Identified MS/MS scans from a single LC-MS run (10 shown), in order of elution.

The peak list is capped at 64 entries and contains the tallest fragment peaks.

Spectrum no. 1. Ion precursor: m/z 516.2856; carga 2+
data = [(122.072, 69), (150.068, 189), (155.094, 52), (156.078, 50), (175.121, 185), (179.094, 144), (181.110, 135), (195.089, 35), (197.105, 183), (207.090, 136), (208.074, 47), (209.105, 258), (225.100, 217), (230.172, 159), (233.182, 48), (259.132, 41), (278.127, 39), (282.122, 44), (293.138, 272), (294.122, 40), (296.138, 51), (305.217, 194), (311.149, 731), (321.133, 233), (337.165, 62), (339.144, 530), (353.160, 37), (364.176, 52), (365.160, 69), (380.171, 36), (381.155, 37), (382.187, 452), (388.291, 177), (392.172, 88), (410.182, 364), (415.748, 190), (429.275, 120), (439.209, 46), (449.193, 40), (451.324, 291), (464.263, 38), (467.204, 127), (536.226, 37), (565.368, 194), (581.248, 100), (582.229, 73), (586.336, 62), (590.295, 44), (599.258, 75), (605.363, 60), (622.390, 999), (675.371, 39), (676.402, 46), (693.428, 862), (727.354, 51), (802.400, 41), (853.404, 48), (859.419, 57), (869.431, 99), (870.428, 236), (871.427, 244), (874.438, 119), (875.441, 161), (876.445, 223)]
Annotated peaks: 305.22 (tag ion) | 175.12 (y1) | 586.34 (b3) | 590.30 (y6)
Potential peptides:
- (+304.21)-HGSAAER (90%)
Intensity explained: 5% | Backbone bonds with an ion: 3 of 6 | Source protein: Splicing factor 3B subunit 4 (Sf3b4, Q8QZY9) | Location: 187-193 | Residues whose order the peaks leave open: G2-S3, A4-E6

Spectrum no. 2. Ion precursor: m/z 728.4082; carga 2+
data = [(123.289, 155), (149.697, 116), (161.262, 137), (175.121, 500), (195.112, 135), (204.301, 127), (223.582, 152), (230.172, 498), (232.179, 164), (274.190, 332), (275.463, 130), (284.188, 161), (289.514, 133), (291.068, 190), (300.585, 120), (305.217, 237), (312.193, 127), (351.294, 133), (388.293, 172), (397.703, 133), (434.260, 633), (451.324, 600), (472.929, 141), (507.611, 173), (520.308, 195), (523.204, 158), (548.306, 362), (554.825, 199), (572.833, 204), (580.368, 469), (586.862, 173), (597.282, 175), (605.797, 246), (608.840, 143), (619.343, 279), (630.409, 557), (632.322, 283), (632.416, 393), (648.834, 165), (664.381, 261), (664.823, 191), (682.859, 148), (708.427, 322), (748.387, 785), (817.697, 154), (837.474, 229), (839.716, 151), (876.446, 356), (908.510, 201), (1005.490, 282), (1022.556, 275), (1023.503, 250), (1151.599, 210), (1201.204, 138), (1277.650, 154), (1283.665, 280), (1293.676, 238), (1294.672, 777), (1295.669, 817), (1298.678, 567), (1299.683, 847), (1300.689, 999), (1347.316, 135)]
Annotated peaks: 748.39 (b4) | 434.26 (b1) | 451.32 (y1) | 580.37 (y2) | 548.31 (b2) | 876.45 (b5) | 708.43 (y3) | 1005.49 (b6) | 619.34 (b3) | 1022.56 (y6) | 305.22 (tag ion) | 837.47 (y4) | 908.51 (y5) | 520.31 (a2)
Potential peptides:
- (+304.21)-ENAEQEK(+304.21) (99%)
Intensity explained: 29% | Backbone bonds with an ion: 6 of 6 | Source protein: E3 ubiquitin-protein ligase MYCBP2 (Mycbp2, Q7TPH6) | Location: 3692-3698 | Residues whose order the peaks leave open: none

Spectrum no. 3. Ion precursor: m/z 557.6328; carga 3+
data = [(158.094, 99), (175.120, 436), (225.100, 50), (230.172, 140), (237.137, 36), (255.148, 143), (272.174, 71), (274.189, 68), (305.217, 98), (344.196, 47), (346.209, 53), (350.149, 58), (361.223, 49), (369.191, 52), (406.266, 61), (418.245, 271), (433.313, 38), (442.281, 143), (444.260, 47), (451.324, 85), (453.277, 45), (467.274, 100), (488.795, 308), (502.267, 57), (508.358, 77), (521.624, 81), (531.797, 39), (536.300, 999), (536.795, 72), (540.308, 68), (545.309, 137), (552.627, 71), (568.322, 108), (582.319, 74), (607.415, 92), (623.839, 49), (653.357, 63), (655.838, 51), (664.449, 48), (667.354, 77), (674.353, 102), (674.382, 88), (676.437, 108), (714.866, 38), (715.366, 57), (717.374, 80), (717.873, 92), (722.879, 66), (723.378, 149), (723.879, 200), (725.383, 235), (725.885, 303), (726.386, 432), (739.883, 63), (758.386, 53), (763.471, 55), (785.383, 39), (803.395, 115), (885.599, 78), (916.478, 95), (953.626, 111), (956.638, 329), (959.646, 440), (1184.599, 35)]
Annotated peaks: 536.30 (precursor-CH4SO+++) | 175.12 (y1) | 545.31 (y5-CH4SO) | 803.40 (y7-CH4SO) | 674.35 (y6-CH4SO) | 467.27 (b5++) | 158.09 (y1-NH3) | 305.22 (tag ion) | 916.48 (y8-CH4SO) | 674.38 (b3-NH3) | 582.32 (b7++) | 274.19 (y2) | 739.88 (b10-H2O++) | 406.27 (b1) | 346.21 (b3++) | 655.84 (b8++) | 361.22 (y3) | 344.20 (y3-NH3) | 444.26 (y4-CH4SO) | 531.80 (b6++)
Potential peptides:
- (+304.21)-TERIEETM(+15.99)SVR (99%)
Intensity explained: 35% | Backbone bonds with an ion: 8 of 10 | Source protein: Ankyrin-2 (Ank2, Q8C8R3) | Location: 1941-1951 | Residues whose order the peaks leave open: E2-R3, I4-E5

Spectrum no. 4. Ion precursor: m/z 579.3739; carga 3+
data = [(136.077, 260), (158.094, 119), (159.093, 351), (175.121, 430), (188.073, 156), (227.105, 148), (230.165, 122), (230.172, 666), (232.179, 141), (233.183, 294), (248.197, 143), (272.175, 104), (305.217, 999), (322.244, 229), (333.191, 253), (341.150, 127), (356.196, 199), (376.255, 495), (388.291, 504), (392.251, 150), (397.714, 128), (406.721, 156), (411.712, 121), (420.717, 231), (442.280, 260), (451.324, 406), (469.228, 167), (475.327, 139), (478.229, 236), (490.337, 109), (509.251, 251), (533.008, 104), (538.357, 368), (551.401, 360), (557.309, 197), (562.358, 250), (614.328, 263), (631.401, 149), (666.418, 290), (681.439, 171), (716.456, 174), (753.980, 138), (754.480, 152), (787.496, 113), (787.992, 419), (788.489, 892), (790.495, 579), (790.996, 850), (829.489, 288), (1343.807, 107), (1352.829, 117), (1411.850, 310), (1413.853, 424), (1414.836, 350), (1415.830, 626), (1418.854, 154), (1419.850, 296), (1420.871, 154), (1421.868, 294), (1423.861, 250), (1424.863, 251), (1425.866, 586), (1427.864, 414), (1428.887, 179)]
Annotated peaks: 305.22 (tag ion) | 376.26 (b1) | 451.32 (y1) | 538.36 (y2) | 666.42 (y3) | 829.49 (y4) | 136.08 (imm Y) | 631.40 (y5++) | 475.33 (b2)
Potential peptides:
- (+304.21)-AVK(+304.21)YQSK(+304.21) (90%)
Intensity explained: 18% | Backbone bonds with an ion: 6 of 6 | Residues whose order the peaks leave open: none

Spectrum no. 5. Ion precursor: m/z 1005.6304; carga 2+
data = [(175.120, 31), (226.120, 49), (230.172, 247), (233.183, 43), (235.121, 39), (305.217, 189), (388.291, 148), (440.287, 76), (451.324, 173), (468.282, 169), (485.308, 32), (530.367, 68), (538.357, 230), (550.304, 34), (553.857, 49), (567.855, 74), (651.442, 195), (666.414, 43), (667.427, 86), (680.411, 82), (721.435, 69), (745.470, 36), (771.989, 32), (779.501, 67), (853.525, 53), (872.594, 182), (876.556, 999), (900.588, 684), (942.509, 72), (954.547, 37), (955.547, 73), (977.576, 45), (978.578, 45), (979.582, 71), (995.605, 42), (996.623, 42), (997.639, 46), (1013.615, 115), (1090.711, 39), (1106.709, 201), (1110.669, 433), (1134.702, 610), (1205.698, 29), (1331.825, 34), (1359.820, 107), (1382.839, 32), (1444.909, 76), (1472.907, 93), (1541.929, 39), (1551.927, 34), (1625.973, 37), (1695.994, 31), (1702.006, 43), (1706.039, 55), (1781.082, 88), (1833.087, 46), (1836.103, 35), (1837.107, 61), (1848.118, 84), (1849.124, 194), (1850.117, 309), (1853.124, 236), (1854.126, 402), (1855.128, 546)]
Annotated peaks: 876.56 (y5) | 900.59 (b2) | 1134.70 (b4) | 1110.67 (y7) | 538.36 (y2) | 1106.71 (a4) | 651.44 (y3) | 305.22 (tag ion) | 872.59 (a2) | 451.32 (y1) | 468.28 (b1) | 1013.62 (y6) | 1359.82 (b6) | 1472.91 (b7) | 667.43 (int(K(+304.21)PH)) | 680.41 (b6++) | 440.29 (a1) | 1444.91 (a7) | 567.86 (b4++) | 530.37 (int(K(+304.21)P)) | 779.50 (y4) | 226.12 (int(PQ)) | 997.64 (b3) | 996.62 (precursor-H2O++) | 995.61 (y6-H2O) | 1541.93 (b8-H2O) | 235.12 (int(PH)) | 1331.83 (a6) | 771.99 (y8++)
Potential peptides:
- (+304.21)-YK(+304.21)PHPQISK(+304.21) (99%)
Intensity explained: 60% | Backbone bonds with an ion: 8 of 8 | Source protein: Phosphatidylinositol-3-phosphatase SAC1 (Sacm1l, Q9EP69) | Location: 272-280 | Residues whose order the peaks leave open: none

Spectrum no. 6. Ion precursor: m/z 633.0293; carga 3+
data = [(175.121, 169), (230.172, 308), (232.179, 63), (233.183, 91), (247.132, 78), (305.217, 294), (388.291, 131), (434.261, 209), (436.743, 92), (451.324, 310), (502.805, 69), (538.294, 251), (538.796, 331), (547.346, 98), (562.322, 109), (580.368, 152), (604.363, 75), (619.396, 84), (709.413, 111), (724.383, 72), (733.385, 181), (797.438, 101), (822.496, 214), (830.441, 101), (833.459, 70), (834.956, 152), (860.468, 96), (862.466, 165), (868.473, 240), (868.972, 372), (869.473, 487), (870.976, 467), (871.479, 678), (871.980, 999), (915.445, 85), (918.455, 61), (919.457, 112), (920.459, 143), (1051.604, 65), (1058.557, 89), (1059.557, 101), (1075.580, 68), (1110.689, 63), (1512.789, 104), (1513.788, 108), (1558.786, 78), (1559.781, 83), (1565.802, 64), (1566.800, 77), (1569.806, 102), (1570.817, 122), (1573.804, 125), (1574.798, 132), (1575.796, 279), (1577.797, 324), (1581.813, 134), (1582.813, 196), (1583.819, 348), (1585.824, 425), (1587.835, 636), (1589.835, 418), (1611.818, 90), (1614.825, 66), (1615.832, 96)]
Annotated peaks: 538.80 (b6++ M+1) | 451.32 (y1) | 305.22 (tag ion) | 538.29 (b6++) | 822.50 (y4) | 434.26 (b1) | 580.37 (y2) | 709.41 (y3) | 562.32 (b2) | 830.44 (b4-NH3) | 1059.56 (b6-NH3 M+1) | 1058.56 (b6-NH3) | 1075.58 (b6)
Potential peptides:
- (+304.21)-EQERLDIEEK(+304.21) (90%)
Intensity explained: 19% | Backbone bonds with an ion: 6 of 9 | Source protein: Kinesin-like protein KIF3A (Kif3a, P28741) | Location: 524-533 | Residues whose order the peaks leave open: E3-D6

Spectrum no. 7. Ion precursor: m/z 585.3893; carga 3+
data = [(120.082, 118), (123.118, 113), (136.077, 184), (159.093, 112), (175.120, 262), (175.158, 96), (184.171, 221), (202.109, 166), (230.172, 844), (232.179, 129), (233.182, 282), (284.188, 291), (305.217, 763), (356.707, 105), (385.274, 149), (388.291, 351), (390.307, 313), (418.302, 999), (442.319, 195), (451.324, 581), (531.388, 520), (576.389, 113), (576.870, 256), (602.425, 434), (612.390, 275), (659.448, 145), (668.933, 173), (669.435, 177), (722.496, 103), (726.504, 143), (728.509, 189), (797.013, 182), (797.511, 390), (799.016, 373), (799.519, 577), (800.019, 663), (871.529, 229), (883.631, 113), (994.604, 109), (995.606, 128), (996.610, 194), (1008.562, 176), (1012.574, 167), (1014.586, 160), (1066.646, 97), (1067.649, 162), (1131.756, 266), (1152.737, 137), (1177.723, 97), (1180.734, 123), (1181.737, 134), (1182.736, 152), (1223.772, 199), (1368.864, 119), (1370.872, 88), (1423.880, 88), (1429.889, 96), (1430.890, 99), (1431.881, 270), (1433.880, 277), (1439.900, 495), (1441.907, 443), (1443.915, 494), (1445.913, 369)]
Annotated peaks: 418.30 (b1) | 305.22 (tag ion) | 451.32 (y1) | 531.39 (b2) | 602.43 (b3) | 390.31 (a1) | 612.39 (y6++) | 576.87 (y5++) | 871.53 (b6) | 1223.77 (y6) | 442.32 (y2++) | 669.44 (y7++ M+1) | 668.93 (y7++) | 659.45 (b4) | 1152.74 (y5) | 883.63 (y2)
Potential peptides:
- (+304.21)-LIAGPDK(+304.21)K(+304.21) (99%)
Intensity explained: 33% | Backbone bonds with an ion: 6 of 7 | Source protein: Nicotinate phosphoribosyltransferase (Naprt, Q8CC86) | Location: 157-164 | Residues whose order the peaks leave open: P5-D6

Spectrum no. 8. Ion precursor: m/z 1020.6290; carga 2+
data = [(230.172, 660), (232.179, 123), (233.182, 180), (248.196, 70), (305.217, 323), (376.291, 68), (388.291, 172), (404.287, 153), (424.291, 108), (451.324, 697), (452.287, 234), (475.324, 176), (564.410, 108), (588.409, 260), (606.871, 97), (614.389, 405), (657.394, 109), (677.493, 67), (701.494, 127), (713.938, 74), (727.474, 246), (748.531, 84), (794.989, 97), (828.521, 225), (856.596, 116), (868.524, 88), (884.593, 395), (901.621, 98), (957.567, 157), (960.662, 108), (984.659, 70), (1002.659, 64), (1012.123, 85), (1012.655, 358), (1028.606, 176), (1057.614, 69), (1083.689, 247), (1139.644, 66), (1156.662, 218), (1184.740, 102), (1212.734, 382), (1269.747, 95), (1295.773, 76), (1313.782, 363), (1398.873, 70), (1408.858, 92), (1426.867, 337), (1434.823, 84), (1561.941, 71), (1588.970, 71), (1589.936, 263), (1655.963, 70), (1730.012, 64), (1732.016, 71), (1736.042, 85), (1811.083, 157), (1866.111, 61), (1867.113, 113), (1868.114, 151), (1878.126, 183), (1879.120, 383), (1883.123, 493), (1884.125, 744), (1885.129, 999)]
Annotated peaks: 451.32 (y1) | 614.39 (y2) | 884.59 (b2) | 1212.73 (b5) | 1313.78 (b6) | 1012.66 (b3) | 1426.87 (b7) | 305.22 (tag ion) | 1589.94 (b8) | 1083.69 (b4) | 727.47 (y3) | 452.29 (b1) | 828.52 (y4) | 1156.66 (y7) | 1028.61 (y6) | 957.57 (y5) | 856.60 (a2) | 657.39 (b6++) | 424.29 (a1) | 1184.74 (a5) | 606.87 (b5++) | 794.99 (y8++) | 1408.86 (b7-H2O) | 1012.12 (precursor-NH3++) | 1295.77 (b6-H2O) | 713.94 (b7++) | 1561.94 (a8) | 1588.97 (y8) | 984.66 (a3) | 1398.87 (a7) | 1139.64 (y7-NH3)
Potential peptides:
- (+304.21)-FK(+304.21)QAETLYK(+304.21) (99%)
Intensity explained: 50% | Backbone bonds with an ion: 8 of 8 | Source protein: Kinesin light chain 1 (Klc1, O88447) | Location: 396-404 | Residues whose order the peaks leave open: none

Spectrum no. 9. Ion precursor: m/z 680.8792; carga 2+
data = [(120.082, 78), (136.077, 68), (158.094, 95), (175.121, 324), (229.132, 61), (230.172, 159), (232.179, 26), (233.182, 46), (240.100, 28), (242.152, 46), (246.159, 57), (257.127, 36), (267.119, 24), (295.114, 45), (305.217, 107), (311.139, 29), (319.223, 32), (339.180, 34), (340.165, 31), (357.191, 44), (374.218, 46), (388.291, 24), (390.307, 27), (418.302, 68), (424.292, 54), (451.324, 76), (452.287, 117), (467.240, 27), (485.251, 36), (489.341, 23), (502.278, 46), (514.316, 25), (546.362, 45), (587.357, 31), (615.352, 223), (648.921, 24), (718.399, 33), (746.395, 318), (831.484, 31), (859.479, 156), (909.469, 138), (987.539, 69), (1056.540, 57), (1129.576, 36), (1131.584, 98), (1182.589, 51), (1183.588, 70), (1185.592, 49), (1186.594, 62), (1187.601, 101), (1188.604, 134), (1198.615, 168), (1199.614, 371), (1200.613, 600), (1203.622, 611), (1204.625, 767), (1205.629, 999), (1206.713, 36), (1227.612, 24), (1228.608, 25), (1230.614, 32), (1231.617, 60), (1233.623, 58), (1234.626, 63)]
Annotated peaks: 175.12 (y1) | 746.40 (b3) | 615.35 (b2) | 859.48 (b4) | 909.47 (y7) | 452.29 (b1) | 305.22 (tag ion) | 158.09 (y1-NH3) | 120.08 (imm F) | 987.54 (b5) | 136.08 (imm Y) | 229.13 (y2-NH3) | 246.16 (y2) | 424.29 (a1) | 374.22 (y3) | 502.28 (y4) | 357.19 (y3-NH3) | 485.25 (y4-NH3) | 718.40 (a3) | 831.48 (a4) | 587.36 (a2)
Potential peptides:
- (+304.21)-FYMLQQAR (99%)
Intensity explained: 29% | Backbone bonds with an ion: 7 of 7 | Source protein: Utrophin (Utrn, E9Q6R7) | Location: 2357-2364 | Residues whose order the peaks leave open: none

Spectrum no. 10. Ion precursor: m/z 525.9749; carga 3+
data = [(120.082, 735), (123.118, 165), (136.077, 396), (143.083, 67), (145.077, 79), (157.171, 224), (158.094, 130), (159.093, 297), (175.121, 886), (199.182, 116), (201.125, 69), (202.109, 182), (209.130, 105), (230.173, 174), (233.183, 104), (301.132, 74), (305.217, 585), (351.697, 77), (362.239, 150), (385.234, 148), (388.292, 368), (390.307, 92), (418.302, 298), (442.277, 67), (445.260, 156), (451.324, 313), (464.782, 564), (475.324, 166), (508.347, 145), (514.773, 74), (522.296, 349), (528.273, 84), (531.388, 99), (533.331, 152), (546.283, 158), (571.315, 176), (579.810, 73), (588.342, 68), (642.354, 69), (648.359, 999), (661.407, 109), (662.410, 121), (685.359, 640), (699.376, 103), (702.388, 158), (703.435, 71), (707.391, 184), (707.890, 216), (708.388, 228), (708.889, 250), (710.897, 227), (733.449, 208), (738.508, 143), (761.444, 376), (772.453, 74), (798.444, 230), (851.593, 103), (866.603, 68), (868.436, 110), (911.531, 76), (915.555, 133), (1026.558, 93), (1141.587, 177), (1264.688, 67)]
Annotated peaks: 648.36 (b3) | 175.12 (y1) | 685.36 (y5-NH3) | 305.22 (tag ion) | 464.78 (y7++) | 761.44 (b4) | 522.30 (y8++) | 418.30 (b1) | 159.09 (imm W) | 798.44 (y6-NH3) | 733.45 (a4) | 1141.59 (y9-NH3) | 571.32 (y4-NH3) | 702.39 (y5) | 533.33 (b2) | 385.23 (y3-NH3) | 158.09 (y1-NH3) | 1026.56 (y8-NH3) | 390.31 (a1) | 528.27 (int(NWAR)) | 351.70 (y5++) | 911.53 (y7-NH3) | 301.13 (int(NW)) | 579.81 (y9++) | 588.34 (y4)
Potential peptides:
- (+304.21)-LDDLINWARR (99%)
Intensity explained: 52% | Backbone bonds with an ion: 7 of 9 | Source protein: NADH dehydrogenase [ubiquinone] iron-sulfur protein 7, mitochondrial (Ndufs7, Q9DC70) | Location: 78-87 | Residues whose order the peaks leave open: W7-R9

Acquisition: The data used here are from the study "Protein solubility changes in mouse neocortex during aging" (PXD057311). Taxonomy: Mus musculus. Conditions of this sample: run type: fraction series; material: neocortex; fraction: basic pH fraction 30. Cleaved with trypsin. MS2 spectra: HCD, acquired on Orbitrap Exploris 480.